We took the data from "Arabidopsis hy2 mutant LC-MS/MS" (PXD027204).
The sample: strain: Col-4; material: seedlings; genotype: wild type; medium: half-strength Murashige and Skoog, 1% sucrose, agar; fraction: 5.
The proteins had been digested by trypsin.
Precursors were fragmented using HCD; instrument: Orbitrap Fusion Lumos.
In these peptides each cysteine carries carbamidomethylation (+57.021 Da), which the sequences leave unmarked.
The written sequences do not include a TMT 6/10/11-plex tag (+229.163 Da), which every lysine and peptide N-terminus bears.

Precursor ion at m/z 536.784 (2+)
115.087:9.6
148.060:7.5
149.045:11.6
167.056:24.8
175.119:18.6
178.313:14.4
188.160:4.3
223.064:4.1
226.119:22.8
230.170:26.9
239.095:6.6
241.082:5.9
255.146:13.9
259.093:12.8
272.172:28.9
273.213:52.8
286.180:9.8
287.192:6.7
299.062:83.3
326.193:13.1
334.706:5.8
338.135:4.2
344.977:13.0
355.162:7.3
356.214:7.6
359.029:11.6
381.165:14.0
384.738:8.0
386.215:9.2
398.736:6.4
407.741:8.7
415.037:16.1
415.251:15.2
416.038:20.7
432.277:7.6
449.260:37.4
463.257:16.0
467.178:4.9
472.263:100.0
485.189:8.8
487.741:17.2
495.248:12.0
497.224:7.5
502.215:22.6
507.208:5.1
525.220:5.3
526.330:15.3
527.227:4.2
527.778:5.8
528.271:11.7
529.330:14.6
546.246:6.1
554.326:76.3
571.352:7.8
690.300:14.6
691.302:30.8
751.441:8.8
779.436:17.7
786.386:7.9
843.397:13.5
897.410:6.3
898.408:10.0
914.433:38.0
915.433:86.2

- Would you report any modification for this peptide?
  No.

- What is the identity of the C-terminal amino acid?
  That is glutamate (E).

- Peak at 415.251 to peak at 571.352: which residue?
  The separation is 156.101, consistent with arginine (R) at residue mass 156.101.

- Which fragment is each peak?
    148.060 y1
  502.215 y4
  287.192 b1
  415.251 b2
  571.352 b3
  334.706 b4(2+)
  398.736 b5(2+)
  463.257 b6(2+)
  259.093 y2-H2O
  485.189 y4-NH3
  554.326 b3-NH3
  326.193 b4-NH3(2+)
  779.436 b5-NH3
  527.778 prec-H2O(2+)
  528.271 prec-NH3(2+)
  355.162 int PQE
  230.170 cleaved tag

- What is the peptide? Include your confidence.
  GQRPQEE, 98%